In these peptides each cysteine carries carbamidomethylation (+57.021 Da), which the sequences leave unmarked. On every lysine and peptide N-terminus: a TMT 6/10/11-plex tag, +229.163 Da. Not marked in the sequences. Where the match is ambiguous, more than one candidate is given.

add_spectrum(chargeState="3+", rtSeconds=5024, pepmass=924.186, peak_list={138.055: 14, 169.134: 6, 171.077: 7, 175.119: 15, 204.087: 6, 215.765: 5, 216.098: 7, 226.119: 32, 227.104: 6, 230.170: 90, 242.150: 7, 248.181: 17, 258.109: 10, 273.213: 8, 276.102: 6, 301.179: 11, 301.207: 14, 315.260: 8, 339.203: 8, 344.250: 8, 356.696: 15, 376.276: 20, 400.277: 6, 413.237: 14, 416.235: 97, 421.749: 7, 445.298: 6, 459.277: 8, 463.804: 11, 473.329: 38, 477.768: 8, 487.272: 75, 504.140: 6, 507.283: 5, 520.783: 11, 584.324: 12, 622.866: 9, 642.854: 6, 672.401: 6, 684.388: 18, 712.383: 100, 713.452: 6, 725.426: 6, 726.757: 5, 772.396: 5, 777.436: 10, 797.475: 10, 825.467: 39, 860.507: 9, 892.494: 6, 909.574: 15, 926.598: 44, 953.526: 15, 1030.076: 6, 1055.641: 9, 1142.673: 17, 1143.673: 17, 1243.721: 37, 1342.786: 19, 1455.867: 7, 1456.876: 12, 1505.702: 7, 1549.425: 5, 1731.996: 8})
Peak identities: 376.276 = y1+, 473.329 = y2+, 926.598 = y6+, 463.804 = y6++, 1055.641 = y7+, 1142.673 = y8+, 1243.721 = y9+, 1342.786 = y10+, 1455.867 = y11+, 1030.076 = y17++, 301.207 = b1+, 416.235 = b2+, 487.272 = b3+, 584.324 = b4+, 712.383 = b5+, 825.467 = b6+, 953.526 = b7+, 713.452 = y4-NH3+, 909.574 = y6-NH3+, 273.213 = a1+, 459.277 = a3+, 684.388 = a5+, 797.475 = a6+, 216.098 = int. QS, 226.119 = int. PQ, 227.104 = int. EP, 242.150 = int. QI, 339.203 = int. PQI, 230.170 = tag ion, 1143.673 = y8+ isotope
Best match: ADAPQIQSSTSLVTSEPVTRPK
Confidence: high, 99%
Calculated monoisotopic mass: 2769.5278 Da
Explained intensity: 74%
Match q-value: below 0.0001
Precursor neutral mass: 2769.536 Da

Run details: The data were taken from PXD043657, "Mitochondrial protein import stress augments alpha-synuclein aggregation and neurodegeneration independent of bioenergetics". Derived from Mus musculus. Recorded for this sample: material: spinal cord, Triton X-100 insoluble fraction; extract: 0.5% Triton X-100 insoluble fraction. The sample was digested using trypsin. The spectra were recorded on Orbitrap Fusion Lumos.